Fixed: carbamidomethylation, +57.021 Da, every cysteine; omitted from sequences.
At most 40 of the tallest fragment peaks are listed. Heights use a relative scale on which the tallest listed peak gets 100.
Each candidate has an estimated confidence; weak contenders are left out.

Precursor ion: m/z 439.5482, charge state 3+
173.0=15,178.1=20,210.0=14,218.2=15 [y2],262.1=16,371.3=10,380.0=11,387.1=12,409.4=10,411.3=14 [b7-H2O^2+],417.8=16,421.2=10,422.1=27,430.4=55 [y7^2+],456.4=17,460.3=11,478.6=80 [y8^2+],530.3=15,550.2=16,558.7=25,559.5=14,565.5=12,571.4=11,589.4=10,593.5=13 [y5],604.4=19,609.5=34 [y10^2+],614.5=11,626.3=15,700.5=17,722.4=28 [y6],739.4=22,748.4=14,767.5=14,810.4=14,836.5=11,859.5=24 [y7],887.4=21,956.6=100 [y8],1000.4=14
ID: VTCPHEDFIAK (prob. 99%)
PTMs: only the fixed ones
Elemental formula: C58H89N15O18S
Monoisotopic mass: 1315.6231 Da
Precursor error: -0.2 ppm
Share of listed intensity explained: 44%
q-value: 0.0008
Measured neutral mass: 1315.623 Da
Stretches of unproven order: T2-C3, D7-I9, A10-K11

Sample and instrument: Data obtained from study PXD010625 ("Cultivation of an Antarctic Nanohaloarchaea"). Cell pellet bead-beaten in RIPA buffer; proteins separated on 3-8% Tris-acetate gel, silver-stained, sliced by size range, reduced, alkylated, trypsin-digested in gel; nanoLC-MS/MS on Orbitrap Fusion Lumos. Experimental condition: run type: fraction series; organism: Candidatus Nanohaloarchaeum antarcticus with Halorubrum lacusprofundi (enrichment co-culture); material: cells (whole cell protein extract); extract: SDS-PAGE gel slice, in-gel trypsin digest; fraction: gel slice 175-315 kDa. Enzymatic digestion was performed using trypsin. The data come from Orbitrap Fusion Lumos. Fragment tolerance: 0.5 m/z.